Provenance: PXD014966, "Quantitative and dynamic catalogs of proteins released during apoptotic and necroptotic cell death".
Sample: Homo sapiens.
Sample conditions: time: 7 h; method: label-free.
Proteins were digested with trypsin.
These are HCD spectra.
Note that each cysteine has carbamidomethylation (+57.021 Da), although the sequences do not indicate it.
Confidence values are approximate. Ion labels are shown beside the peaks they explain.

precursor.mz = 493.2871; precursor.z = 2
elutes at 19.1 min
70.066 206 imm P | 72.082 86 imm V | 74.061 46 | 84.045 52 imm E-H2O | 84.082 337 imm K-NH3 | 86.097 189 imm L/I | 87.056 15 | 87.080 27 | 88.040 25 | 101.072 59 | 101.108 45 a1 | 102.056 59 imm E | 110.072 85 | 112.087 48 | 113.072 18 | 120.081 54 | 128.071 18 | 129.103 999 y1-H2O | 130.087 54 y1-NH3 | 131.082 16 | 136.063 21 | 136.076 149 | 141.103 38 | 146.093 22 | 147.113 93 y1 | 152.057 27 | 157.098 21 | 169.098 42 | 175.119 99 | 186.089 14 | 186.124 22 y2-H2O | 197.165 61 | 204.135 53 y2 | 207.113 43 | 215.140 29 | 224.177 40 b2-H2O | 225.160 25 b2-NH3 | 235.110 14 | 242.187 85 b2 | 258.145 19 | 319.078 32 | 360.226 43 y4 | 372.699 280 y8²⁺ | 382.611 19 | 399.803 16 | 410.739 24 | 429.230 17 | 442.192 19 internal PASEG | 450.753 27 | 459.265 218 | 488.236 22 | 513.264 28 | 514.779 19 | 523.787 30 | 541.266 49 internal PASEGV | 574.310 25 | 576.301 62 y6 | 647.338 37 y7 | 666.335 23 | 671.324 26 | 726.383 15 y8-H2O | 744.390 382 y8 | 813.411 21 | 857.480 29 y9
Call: KLPASEGVGK, probability 99%
Formula: C43H76N12O14; Calculated monoisotopic mass: 984.5604 Da; Matched intensity: 68%; Bond coverage: 7 of 9; Precursor neutral mass: 984.560 Da; Order not shown by the fragments: S5-E6, G7-V8